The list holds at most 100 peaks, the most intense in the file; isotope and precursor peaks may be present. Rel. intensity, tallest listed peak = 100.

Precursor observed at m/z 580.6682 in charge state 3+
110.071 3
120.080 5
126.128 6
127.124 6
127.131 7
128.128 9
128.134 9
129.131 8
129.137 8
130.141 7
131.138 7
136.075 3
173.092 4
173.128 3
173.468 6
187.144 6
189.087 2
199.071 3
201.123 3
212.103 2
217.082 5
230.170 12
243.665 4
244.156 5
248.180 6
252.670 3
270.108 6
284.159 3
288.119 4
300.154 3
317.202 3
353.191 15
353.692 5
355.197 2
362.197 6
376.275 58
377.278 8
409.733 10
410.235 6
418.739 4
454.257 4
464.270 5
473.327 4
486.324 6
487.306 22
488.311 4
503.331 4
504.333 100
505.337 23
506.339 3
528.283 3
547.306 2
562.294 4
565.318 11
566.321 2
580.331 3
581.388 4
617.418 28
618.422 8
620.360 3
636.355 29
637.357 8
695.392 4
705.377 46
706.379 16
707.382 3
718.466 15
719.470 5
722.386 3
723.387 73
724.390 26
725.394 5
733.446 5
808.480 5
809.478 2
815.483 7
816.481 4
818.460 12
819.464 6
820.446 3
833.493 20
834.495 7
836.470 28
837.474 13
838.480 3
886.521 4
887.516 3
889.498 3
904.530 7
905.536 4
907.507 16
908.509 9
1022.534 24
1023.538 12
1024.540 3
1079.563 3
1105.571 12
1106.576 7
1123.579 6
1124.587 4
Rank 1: (+229.16)-SFTASLADTLQK(+229.16)
Probability correct: 99%
Competing matches: n/a
Modifications: a TMT 6/10/11-plex tag on the N-terminus and a TMT 6/10/11-plex tag on K12 | Molecular formula: C72[13C]8H132N16[15N]2O24 | Mass error: -2.5 ppm | Explained intensity: 88% | From protein: C2H2-type domain-containing protein (CTHT_0050780, G0SD46) | Observed mass: 1738.983 Da | Residues whose order the peaks leave open: none
Marked peaks:
m/z 376.275: y_1
m/z 504.333: y_2
m/z 252.670: y_2²⁺
m/z 617.418: y_3
m/z 718.466: y_4
m/z 833.493: y_5
m/z 904.530: y_6
m/z 317.202: b_1
m/z 464.270: b_2
m/z 565.318: b_3
m/z 636.355: b_4
m/z 723.387: b_5
m/z 836.470: b_6
m/z 907.507: b_7
m/z 1022.534: b_8
m/z 1123.579: b_9
m/z 486.324: y_2-H2O
m/z 487.306: y_2-NH3
m/z 244.156: y_2-NH3²⁺
m/z 815.483: y_5-H2O
m/z 886.521: y_6-H2O
m/z 547.306: b_3-H2O
m/z 705.377: b_5-H2O
m/z 818.460: b_6-H2O
m/z 889.498: b_7-H2O
m/z 1105.571: b_9-H2O
m/z 695.392: a_5
m/z 808.480: a_6
m/z 173.092: TA internal
m/z 173.128: SL-CO internal
m/z 189.087: DT-CO internal
m/z 199.071: DT-H2O internal
m/z 201.123: SL internal
m/z 217.082: DT internal
m/z 270.108: ADT-H2O internal
m/z 288.119: ADT internal
m/z 300.154: LAD internal
m/z 120.080: imm. F
m/z 230.170: cleaved tag
m/z 126.128: reporter
m/z 127.124: reporter
m/z 127.131: reporter
m/z 128.128: reporter
m/z 128.134: reporter
m/z 129.131: reporter
m/z 129.137: reporter
m/z 130.141: reporter
m/z 131.138: reporter
m/z 377.278: y_1 13C
m/z 488.311: y_2-NH3 13C
m/z 505.337: y_2 13C
m/z 506.339: y_2 13C2
m/z 566.321: b_3 13C
m/z 618.422: y_3 13C
m/z 637.357: b_4 13C
m/z 706.379: b_5-H2O 13C
m/z 707.382: b_5-H2O 13C2
m/z 719.470: y_4 13C
m/z 724.390: b_5 13C
m/z 725.394: b_5 13C2
m/z 809.478: a_6 13C
m/z 816.481: y_5-H2O 13C
m/z 819.464: b_6-H2O 13C
m/z 834.495: y_5 13C
m/z 837.474: b_6 13C
m/z 838.480: b_6 13C2
m/z 887.516: y_6-H2O 13C
m/z 905.536: y_6 13C
m/z 908.509: b_7 13C
m/z 1023.538: b_8 13C
m/z 1024.540: b_8 13C2
m/z 1106.576: b_9-H2O 13C
m/z 1124.587: b_9 13C

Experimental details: Sample species: Thermochaetoides thermophila. The sample: strain: CGMCC 3.17990; material: mycelium; medium: CCM medium; time: 3 days growth; temperature: 30, 50 and 55 °C mixed in one TMT set; fraction: 15. The digest was prepared with trypsin. Mass spectrometer: Q Exactive Plus. Fragmentation method: HCD.